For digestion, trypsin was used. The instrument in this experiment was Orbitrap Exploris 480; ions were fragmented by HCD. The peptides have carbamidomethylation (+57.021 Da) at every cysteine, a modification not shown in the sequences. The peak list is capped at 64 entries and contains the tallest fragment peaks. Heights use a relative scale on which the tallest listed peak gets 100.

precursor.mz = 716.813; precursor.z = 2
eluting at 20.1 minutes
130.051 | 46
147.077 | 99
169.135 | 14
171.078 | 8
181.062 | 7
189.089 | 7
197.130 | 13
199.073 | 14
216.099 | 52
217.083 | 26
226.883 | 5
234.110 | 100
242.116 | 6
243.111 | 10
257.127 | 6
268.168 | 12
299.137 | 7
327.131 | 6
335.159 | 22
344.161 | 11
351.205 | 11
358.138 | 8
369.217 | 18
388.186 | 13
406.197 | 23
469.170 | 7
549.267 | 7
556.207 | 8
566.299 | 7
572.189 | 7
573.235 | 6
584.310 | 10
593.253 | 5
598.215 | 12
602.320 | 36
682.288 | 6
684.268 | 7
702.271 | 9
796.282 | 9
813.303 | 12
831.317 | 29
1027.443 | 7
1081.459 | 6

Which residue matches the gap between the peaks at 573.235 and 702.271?
Observed difference: 129.036. Matching residue: glutamate (E). Residue mass: 129.043.

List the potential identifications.
SQQNDEEPVATSQ (99%)

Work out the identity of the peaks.
130.051 = y1-NH3, 147.077 = y1, 169.135 = int PV-CO, 171.078 = int TS-H2O, 189.089 = int TS, 197.130 = int PV, 199.073 = b2-NH3, 216.099 = b2, 217.083 = y2-NH3, 234.110 = y2, 243.111 = int QN, 257.127 = int QQ, 268.168 = int PVA, 327.131 = b3-NH3, 335.159 = y3, 344.161 = b3, 358.138 = int QND, 369.217 = int PVAT, 388.186 = y4-H2O, 406.197 = y4, 556.207 = b5-NH3, 573.235 = b5, 584.310 = y6-H2O, 602.320 = y6, 684.268 = b6-H2O, 702.271 = b6, 813.303 = b7-H2O, 831.317 = b7, 1027.443 = b9, 1081.459 = b10-NH3

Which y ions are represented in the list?
y1, y2, y3, y4 and y6.